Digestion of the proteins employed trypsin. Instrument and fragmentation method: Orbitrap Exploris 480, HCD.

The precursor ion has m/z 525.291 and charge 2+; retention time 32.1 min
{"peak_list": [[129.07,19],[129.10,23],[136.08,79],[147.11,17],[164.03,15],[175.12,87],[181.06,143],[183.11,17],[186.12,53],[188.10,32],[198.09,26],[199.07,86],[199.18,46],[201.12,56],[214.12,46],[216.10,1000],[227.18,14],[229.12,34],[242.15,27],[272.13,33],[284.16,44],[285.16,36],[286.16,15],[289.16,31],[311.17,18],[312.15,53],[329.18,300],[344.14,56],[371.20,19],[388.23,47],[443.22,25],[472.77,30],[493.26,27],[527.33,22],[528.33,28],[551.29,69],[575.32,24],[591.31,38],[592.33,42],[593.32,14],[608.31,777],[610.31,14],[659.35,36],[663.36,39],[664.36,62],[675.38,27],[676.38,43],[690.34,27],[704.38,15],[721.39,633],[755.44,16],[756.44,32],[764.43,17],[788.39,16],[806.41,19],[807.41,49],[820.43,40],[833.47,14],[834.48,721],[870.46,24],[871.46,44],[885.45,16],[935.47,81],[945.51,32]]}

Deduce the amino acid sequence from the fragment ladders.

Precursor m/z = 525.291, charge = 2+, neutral mass = 1048.567 Da.

Series: y; read from: C-terminus; start: water plus a proton (19.018):
y1 175.12: +156.10 = R
y2 289.16: +114.04 = N
y3 388.23: +99.07 = V
y4 551.29: +163.06 = Y
y5 608.31: +57.02 = G
y6 721.39: +113.08 = L/I
y7 834.48: +113.09 = L/I
What is left from the last y ion to MH+: 215.09 = a gap that could be N + T, or Q + S

b-ion ladder, read starting at the N-terminus, from a single proton (1.007):
b2 216.10: +215.09 = a gap that could be N + T, or Q + S
b3 329.18: +113.08 = L/I

The steps fix [215.09]LLGYVNR, where a mass stands for residues that they leave open. Leu and Ile weigh the same, so both are written L.

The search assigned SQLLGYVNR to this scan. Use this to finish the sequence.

Gap 215.09 -> SQ (215.091)
Whole peptide: calculated 1048.567 Da, measured 1048.567.

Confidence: 99%
Peak annotations:
136.08: immonium Y
175.12: y1
186.12: internal VN-CO
188.10: a2
198.09: b2-H2O
199.07: b2-NH3
199.18: internal LL-CO
214.12: internal VN
216.10: b2
227.18: internal LL
242.15: internal QL
272.13: y2-NH3
289.16: y2
311.17: b3-H2O
312.15: b3-NH3
329.18: b3
371.20: y3-NH3
388.23: y3
551.29: y4
608.31: y5
721.39: y6
834.48: y7
945.51: y8-NH3